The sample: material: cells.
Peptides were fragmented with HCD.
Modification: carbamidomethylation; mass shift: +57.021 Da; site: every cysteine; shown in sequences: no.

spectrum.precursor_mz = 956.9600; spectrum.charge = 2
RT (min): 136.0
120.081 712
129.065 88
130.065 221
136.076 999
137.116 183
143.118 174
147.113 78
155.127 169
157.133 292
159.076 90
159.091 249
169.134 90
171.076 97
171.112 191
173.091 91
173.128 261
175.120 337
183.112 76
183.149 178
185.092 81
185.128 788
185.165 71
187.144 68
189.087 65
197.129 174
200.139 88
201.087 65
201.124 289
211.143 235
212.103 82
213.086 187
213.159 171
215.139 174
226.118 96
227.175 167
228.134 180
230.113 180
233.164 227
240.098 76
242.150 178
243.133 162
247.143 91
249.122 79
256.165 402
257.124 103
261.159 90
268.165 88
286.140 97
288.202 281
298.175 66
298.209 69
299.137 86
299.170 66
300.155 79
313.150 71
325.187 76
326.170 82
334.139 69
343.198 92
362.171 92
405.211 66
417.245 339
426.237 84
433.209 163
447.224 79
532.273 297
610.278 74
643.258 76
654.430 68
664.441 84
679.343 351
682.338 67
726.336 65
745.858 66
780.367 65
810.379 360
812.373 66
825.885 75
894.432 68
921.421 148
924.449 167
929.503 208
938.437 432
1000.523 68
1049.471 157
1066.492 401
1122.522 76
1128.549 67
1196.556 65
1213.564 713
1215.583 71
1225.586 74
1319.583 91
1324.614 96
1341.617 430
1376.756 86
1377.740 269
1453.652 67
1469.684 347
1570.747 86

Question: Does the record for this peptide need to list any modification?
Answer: Negative.

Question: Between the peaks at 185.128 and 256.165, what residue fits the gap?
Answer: The spacing comes out at 71.037. That corresponds to alanine (A), residue mass 71.037.

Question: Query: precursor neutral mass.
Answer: By the relation M = (m/z − 1.00728) × 2, M is 1911.905 Da.

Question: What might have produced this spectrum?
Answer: ALASTQQFQQMFDELR (confident)

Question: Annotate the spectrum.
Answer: b2 = 185.128, y9 = 1213.564, Imm-F = 120.081, y7 = 938.437, y10 = 1341.617, b3 = 256.165, y8 = 1066.492, y6 = 810.379, y5 = 679.343, y11 = 1469.684, y3 = 417.245, y1 = 175.120, y4 = 532.273, a2 = 157.133, y2 = 288.202, internal TQ = 230.113, internal EL-CO = 215.139, internal EL = 243.133, y8-NH3 = 1049.471, y7-NH3 = 921.421, internal QQ = 257.124, internal ST-H2O = 171.076, b4 = 343.198, internal AS = 159.076, b5-H2O = 426.237, internal TQ-H2O = 212.103, b4-H2O = 325.187, internal ST = 189.087, y11-H2O 2+ = 726.336